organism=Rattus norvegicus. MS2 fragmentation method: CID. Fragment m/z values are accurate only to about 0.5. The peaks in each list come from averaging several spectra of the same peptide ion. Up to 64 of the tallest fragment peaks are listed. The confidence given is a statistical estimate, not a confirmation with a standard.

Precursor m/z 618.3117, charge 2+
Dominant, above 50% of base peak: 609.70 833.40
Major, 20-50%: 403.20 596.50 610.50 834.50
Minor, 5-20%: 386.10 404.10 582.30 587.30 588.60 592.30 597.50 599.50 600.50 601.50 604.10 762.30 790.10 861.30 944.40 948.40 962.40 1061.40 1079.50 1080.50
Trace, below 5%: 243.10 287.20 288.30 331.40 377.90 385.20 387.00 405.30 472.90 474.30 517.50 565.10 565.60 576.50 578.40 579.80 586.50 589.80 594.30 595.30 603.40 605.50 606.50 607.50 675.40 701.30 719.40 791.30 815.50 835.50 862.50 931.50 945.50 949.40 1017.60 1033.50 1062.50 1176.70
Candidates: {"RMDASASAATVR": "99%"}
Mods: none
Molecular formula: C48H86N18O18S
Calculated mass: 1234.6088 Da
Matched intensity: 56%
Bonds covered: 7 of 11
Species: Rattus norvegicus
Order not shown by the fragments: A4-S5, A6-A9
Peaks accounted for: 609.70 is prec-18^2 | 833.40 is y9 | 403.20 is b3 | 834.50 is y9 iso1 | 1061.40 is b11 | 1079.50 is y11 | 948.40 is y10 | 861.30 is b9 | 404.10 is b3 iso1 | 962.40 is b10 | 386.10 is b3-17 | 944.40 is b10-18 | 1080.50 is y11 iso1 | 587.30 is y6-17 | 949.40 is y10 iso1 | 945.50 is b10-18 iso1 | 385.20 is b3-18 | 675.40 is y7 | 701.30 is b7-18